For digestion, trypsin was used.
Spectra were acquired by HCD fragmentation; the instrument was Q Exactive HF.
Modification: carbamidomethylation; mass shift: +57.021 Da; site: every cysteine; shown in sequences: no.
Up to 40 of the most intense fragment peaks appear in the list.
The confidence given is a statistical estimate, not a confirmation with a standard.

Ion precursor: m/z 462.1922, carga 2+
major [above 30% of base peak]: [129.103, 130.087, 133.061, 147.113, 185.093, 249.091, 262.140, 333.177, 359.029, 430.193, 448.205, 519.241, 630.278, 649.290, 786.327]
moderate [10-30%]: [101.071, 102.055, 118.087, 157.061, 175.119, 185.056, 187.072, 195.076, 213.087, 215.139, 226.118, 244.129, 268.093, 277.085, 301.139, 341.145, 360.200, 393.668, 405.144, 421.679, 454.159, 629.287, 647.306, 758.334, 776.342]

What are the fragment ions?
147.113  y1
262.140  y2
333.177  y3
448.205  y4
519.241  y5
647.306  y6
776.342  y7
277.085  b2
405.144  b3
129.103  y1-H2O
130.087  y1-NH3
244.129  y2-H2O
430.193  y4-H2O
629.287  y6-H2O
630.278  y6-NH3
758.334  y7-H2O
213.087  b2-CH4SO
341.145  b3-CH4SO
249.091  a2
187.072  int(AD)
101.071  immonium Q
102.055  immonium E

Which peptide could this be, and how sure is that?
1. M[+15.9949]EQADADK (very strong)

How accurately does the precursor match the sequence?
The m/z calculates to 462.1924, so the error is -0.4 ppm.